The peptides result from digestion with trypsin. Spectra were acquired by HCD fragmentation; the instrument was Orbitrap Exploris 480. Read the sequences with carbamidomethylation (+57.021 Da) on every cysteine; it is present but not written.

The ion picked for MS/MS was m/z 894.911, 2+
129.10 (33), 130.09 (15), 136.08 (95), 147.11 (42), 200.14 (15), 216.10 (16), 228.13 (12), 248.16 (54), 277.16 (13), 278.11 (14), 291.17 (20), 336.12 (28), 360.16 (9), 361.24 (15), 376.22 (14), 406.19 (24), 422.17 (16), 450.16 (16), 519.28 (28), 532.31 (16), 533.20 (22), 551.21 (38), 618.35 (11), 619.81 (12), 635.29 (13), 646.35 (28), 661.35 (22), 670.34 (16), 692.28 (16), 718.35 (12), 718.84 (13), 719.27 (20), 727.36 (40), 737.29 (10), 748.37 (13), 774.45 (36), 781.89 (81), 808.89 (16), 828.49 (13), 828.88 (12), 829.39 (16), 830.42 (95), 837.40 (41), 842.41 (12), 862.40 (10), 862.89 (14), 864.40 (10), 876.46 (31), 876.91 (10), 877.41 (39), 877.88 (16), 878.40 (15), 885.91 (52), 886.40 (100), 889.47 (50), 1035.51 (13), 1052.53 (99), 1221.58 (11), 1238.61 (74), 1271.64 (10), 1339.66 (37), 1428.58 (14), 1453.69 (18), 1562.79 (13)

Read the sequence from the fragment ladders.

The precursor appears at m/z 894.911 with charge 2+; its neutral mass is 1787.807 Da.

We read the y series from the C-terminus, starting from water plus a proton (19.018):
y1 147.11: +128.09 = K
y2 248.16: +101.05 = T
y3 361.24: +113.08 = L/I
y5 532.31: +171.07 = a gap that may be G + N (this step gives no order)
y6 646.35: +114.04 = N
y7 774.45: +128.10 = K
y8 889.47: +115.02 = D
y9 1052.53: +163.06 = Y
y10 1238.61: +186.08 = W
y11 1339.66: +101.05 = T
y12 1453.69: +114.03 = N
Delta (MH+ - last y): 335.12 = a gap that this step does not resolve

b ions, from the N-terminus, starting at a proton (1.007):
b 336.12: +335.11 = a gap that this step does not resolve
b 450.16: +114.04 = N
b 551.21: +101.05 = T
b 737.29: +186.08 = W
b 1428.58: +691.29 = a gap that this step does not resolve
From the final b ion to the full peptide (MH+, water subtracted): 342.22 = a gap that this step does not resolve

These steps get as far as [335.11]NTWYDKN[171.07]LTK, leaving the gaps open. Mass does not tell L from I, so L stands for either.

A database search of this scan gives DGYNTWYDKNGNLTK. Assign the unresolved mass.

335.11 = DGY (calculated 335.112)
171.07 = GN (calculated 171.064)
Total: 1787.811 Da calculated, 1787.807 Da from the precursor.

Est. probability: 0.99
Fragment assignments:
129.10,y1-H2O
130.09,y1-NH3
136.08,Y immonium
147.11,y1
200.14,int NL-CO
216.10,int NT
228.13,int NL
248.16,y2
278.11,int YN
336.12,b3
361.24,y3
422.17,a4
450.16,b4
532.31,y5
533.20,b5-H2O
551.21,b5
619.81,y10++
646.35,y6
670.34,y11++
718.35,y12-H2O++
718.84,y12-NH3++
719.27,b6-H2O
727.36,y12++
737.29,b6
774.45,y7
808.89,y13++
828.88,y14-NH3++
829.39,y14-NH3++ 13C
837.40,y14++
885.91,parent-H2O++
886.40,parent-NH3++
889.47,y8
1035.51,y9-NH3
1052.53,y9
1238.61,y10
1339.66,y11
1428.58,b12
1453.69,y12